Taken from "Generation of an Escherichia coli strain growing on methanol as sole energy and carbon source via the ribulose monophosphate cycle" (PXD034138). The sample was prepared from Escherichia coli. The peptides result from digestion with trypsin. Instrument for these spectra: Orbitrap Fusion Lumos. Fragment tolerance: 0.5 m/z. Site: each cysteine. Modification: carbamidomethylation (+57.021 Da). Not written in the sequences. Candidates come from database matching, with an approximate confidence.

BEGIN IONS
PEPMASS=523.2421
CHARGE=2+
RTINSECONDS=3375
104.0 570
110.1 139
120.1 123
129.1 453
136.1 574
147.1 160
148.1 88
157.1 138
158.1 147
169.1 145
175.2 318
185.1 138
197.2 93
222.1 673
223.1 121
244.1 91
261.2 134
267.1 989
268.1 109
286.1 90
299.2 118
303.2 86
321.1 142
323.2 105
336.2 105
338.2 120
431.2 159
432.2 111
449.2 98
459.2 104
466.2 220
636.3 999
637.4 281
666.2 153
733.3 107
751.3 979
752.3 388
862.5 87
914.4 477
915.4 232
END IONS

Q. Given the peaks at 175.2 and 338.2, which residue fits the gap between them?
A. Gap: 163.0 | Match: tyrosine (Y) | Residue mass: 163.1

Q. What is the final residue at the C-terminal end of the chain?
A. Arginine, symbol R.

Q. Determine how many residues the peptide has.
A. A total of 8 residues.

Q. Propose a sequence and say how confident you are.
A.
* MYDGIQYR (prob. 99%)

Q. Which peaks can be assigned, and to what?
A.
175.2  y(1)
338.2  y(2)
466.2  y(3)
636.3  y(5)
751.3  y(6)
914.4  y(7)
157.1  y(1)-H2O
158.1  y(1)-NH3
321.1  y(2)-NH3
733.3  y(6)-H2O
267.1  a(2)
449.2  b(4)-H2O or y(3)-NH3
136.1  imm Y
637.4  y(5) 13C
752.3  y(6) 13C
915.4  y(7) 13C

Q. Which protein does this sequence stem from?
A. Ornithine carbamoyltransferase (argI, Q8XCB8), residues 100 to 107.